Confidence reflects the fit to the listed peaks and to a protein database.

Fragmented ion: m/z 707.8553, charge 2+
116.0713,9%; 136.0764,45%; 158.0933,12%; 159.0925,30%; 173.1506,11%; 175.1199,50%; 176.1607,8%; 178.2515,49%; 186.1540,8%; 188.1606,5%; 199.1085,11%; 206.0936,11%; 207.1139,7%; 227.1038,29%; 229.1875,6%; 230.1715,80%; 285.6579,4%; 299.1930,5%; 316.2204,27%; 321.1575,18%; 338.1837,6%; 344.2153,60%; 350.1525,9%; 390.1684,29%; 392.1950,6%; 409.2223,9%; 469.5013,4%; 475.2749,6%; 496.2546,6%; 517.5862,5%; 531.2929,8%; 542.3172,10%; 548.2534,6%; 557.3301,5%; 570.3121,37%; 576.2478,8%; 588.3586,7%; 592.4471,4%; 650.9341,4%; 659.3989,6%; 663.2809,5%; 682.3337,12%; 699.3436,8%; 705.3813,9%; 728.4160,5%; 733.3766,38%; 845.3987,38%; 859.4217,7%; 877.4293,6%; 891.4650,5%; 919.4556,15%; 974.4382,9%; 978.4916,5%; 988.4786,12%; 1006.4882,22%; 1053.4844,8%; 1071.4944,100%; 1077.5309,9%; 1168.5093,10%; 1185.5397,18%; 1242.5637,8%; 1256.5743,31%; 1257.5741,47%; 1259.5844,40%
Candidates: {"(tmt)-NPEYWSAYR": 0.99}
Formula: C63[13C]4H92N15[15N]O18 | Precursor error: +5.7 ppm | Intensity explained: 69% | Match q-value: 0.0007 | Source protein: Carboxyl-terminal protease (Dhaf_4427, B8FVN0) | Protein positions: 407-415 | Organism: Desulfitobacterium hafniense | Order not shown by the fragments: none
Annotated peaks: 136.0764 = imm(Y), 158.0933 = y1-NH3, 159.0925 = imm(W), 175.1199 = y1, 199.1085 = internal-PE-CO, 227.1038 = internal-PE, 230.1715 = intact tag, 316.2204 = a1, 321.1575 = y2-NH3, 338.1837 = y2, 344.2153 = b1, 350.1525 = internal-YW, 390.1684 = internal-PEY, 392.1950 = y3-NH3, 409.2223 = y3, 496.2546 = y4, 542.3172 = a3, 570.3121 = b3, 576.2478 = internal-PEYW, 663.2809 = internal-PEYWS, 682.3337 = y5, 699.3436 = precursor-NH3^2+, 705.3813 = a4, 733.3766 = b4, 845.3987 = y6, 891.4650 = a5, 919.4556 = b5, 974.4382 = y7, 978.4916 = a6, 988.4786 = b6-H2O, 1006.4882 = b6, 1053.4844 = y8-H2O, 1071.4944 = y8, 1077.5309 = b7

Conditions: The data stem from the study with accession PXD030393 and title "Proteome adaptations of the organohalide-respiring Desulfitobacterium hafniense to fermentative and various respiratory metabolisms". The biological material was derived from Desulfitobacterium hafniense DCB-2. Recorded for this sample: strain: DCB-2; material: cells; extract: OFF-Gel peptide fraction; fraction: 08. Cleavage enzyme: trypsin. Instrument: Orbitrap Fusion Lumos (fragmentation by HCD).